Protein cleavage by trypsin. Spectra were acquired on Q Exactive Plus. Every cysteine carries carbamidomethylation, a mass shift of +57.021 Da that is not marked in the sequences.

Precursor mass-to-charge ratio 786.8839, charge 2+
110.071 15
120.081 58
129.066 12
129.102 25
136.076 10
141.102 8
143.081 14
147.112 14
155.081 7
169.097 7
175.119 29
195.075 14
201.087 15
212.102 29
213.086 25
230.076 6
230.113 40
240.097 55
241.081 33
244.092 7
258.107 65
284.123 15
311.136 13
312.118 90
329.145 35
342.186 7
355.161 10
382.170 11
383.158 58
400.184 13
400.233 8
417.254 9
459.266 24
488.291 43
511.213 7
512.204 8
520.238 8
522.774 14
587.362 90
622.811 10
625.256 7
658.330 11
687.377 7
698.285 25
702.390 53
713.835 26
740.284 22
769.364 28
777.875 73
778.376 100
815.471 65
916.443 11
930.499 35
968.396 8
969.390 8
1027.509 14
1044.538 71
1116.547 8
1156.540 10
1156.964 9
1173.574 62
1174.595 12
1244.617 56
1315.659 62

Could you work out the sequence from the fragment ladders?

The precursor at m/z 786.8839 with charge 2+ has a neutral mass of 1571.753 Da.

y series, C-terminal end first, starting from the mass of water plus a proton (19.018):
y1 147.112: +128.094 = K
y3 417.254: +270.142 = a gap that fits N + R (order open)
y4 488.291: +71.037 = A
y5 587.362: +99.071 = V
y6 702.390: +115.028 = D
y7 815.471: +113.081 = L/I
y8 930.499: +115.028 = D
y9 1044.538: +114.039 = N
y10 1173.574: +129.036 = E
y11 1244.617: +71.043 = A
y12 1315.659: +71.042 = A
Gap from the last y ion to MH+: 257.10 = a gap that fits A + W, or C(+57.02) + P, or E + Q (order open)

b series from the N-terminal end, starting value H+ (1.007):
b2 258.107: +257.100 = a gap that fits A + W, or C(+57.02) + P, or E + Q (order open)
b3 329.145: +71.038 = A
b4 400.184: +71.039 = A

The steps fix {257.100}AAENDLDVA{270.142}K, where a mass stands for residues that they leave open. L is written for L/I.

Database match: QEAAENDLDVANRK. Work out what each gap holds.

QE accounts for the 257.100 gap (calc. 257.101).
NR accounts for the 270.142 gap (calc. 270.144).
The whole peptide comes to 1571.754 Da, against 1571.753 measured.

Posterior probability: 99%
Peak identities:
  129.102 y1-H2O
  143.081 int(AA)
  147.112 y1
  201.087 int(EA)
  230.076 int(ND)
  230.113 a2
  240.097 b2-H2O
  241.081 b2-NH3
  244.092 int(EN)
  258.107 b2
  311.136 b3-H2O
  312.118 b3-NH3
  329.145 b3
  342.186 int(ANR)
  382.170 b4-H2O
  383.158 b4-NH3
  400.184 b4
  400.233 y3-NH3
  417.254 y3
  488.291 y4
  511.213 b5-H2O
  512.204 b5-NH3
  522.774 y9²⁺
  587.362 y5
  622.811 y11²⁺
  625.256 b6-H2O
  658.330 y12²⁺
  702.390 y6
  713.835 b13²⁺
  740.284 b7-H2O
  777.875 prec-H2O²⁺
  778.376 prec-NH3²⁺
  815.471 y7
  930.499 y8
  968.396 b9-H2O
  969.390 b9-NH3
  1027.509 y9-NH3
  1044.538 y9
  1156.540 y10-NH3
  1173.574 y10
  1244.617 y11
  1315.659 y12